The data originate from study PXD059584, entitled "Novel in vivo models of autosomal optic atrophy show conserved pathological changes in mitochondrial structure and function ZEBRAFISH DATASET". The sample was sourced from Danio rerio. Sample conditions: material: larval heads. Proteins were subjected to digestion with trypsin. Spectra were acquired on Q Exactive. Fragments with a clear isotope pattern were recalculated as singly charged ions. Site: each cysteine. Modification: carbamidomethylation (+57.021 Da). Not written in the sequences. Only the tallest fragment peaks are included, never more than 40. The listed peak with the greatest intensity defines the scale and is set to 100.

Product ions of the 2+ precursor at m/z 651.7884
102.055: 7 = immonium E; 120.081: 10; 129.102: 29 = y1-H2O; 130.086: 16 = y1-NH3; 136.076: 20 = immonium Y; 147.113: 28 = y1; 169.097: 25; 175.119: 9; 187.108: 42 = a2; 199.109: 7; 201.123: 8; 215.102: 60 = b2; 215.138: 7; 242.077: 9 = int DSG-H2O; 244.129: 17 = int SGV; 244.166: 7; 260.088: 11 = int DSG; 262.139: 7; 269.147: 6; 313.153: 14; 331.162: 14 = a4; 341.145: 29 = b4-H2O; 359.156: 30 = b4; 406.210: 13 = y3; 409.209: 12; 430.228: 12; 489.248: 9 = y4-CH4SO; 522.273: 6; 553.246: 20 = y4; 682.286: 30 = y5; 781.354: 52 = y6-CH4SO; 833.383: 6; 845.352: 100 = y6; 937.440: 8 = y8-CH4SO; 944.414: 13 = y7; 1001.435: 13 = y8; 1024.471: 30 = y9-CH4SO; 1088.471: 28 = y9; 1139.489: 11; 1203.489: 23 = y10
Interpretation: VDSGVYEM[Oxidation]CVK
ID confidence: firm
Mods: oxidation on M8; Formula: C54H87N13O20S2; Monoisotopic mass: 1301.5632 Da; Mass error: -0.7 ppm; Matched intensity: 82%; Bond coverage: 9 of 10; Protein match: Myosin-binding protein H (mybphb, A6H8Q3); Position in protein: 286-296; Protein's organism: Danio rerio; Measured neutral mass: 1301.562 Da